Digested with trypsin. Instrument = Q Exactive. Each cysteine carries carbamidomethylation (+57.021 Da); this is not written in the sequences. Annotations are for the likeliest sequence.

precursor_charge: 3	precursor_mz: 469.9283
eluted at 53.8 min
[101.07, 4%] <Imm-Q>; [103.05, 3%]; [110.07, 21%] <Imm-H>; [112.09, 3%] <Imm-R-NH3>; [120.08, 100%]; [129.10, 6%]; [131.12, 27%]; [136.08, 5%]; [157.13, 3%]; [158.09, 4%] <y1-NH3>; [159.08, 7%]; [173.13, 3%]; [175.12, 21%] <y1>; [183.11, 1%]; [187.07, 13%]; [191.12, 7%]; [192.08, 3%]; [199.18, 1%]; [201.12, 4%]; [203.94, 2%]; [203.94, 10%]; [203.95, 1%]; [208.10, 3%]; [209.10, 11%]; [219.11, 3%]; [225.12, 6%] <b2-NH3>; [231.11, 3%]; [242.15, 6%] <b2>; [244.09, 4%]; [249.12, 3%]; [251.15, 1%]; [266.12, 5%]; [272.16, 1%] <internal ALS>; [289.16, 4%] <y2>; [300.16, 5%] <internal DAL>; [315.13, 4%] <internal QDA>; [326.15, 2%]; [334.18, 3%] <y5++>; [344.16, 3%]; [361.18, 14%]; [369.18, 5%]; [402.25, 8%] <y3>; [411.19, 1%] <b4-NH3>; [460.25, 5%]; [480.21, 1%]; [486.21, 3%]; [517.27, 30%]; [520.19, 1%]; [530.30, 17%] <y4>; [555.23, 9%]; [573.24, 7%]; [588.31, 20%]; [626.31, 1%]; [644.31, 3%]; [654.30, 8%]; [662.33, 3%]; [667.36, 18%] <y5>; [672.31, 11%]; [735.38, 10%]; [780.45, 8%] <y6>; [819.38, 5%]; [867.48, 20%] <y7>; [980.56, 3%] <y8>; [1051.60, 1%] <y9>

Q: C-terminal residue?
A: It is arginine (R).

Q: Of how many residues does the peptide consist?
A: 12 residues in total.

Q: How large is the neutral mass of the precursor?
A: In daltons, 1406.763, from (m/z − 1.00728) × 3.

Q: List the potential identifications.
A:
1. LQDALSLHQLNR (near certain, 99%)

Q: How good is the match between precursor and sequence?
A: The m/z calculates to 469.9283, so the error is 0.0 ppm.

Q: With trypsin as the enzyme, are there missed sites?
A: No.

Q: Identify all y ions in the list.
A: y1, y2, y3, y4, y5, y6, y7, y8 and y9.